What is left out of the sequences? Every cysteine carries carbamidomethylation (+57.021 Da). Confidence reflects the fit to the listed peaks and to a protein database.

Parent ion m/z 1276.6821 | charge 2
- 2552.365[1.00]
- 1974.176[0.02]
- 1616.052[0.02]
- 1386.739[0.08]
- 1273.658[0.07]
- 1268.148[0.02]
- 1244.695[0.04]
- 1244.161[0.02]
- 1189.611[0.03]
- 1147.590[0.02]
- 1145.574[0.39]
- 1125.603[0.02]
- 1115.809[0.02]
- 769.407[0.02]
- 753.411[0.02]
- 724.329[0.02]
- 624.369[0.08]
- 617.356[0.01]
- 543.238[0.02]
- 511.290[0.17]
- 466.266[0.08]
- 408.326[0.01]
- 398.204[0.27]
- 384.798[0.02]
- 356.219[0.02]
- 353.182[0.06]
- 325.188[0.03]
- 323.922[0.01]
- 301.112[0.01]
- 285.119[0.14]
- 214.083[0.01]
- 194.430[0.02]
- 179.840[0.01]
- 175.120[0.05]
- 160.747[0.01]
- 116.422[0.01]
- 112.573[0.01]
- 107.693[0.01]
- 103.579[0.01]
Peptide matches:
  [Formyl]-QGALLLEQDGIIKPWMGGEISLR, highly likely
Mods: formylation on the N-terminus; Formula: C114H186N30O34S; Precursor mass error: +1.1 ppm; Matched intensity: 48%; From protein: Bifunctional ligase/repressor BirA (birA, P06709); Position in protein: 295-317; Taxon: Escherichia coli; Observed mass: 2551.350 Da; Residues whose order the peaks leave open: Q1-G2, Q8-I11, P14-G18, E19-L22
Assigned peaks: 175.120 [y1] | 214.083 [b2] | 285.119 [b3] | 301.112 [QDG internal] | 356.219 [LLE internal] | 398.204 [b4] | 511.290 [b5] | 617.356 [y5] | 624.369 [b6] | 753.411 [b7] | 1125.603 [y20-H2O++] | 1145.574 [y10] | 1189.611 [b22++] | 1268.148 [prec-NH3++] | 1273.658 [y11] | 1386.739 [y12]

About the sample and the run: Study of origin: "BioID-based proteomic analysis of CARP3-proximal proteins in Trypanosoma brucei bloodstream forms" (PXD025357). The sample was taken from Trypanosoma brucei. Conditions of this sample: material: cells; time: bloodstream form. Proteins were digested with trypsin. Note that the instrument was Q Exactive. Fragment m/z values are singly charged equivalents where a charge could be assigned, and as recorded otherwise.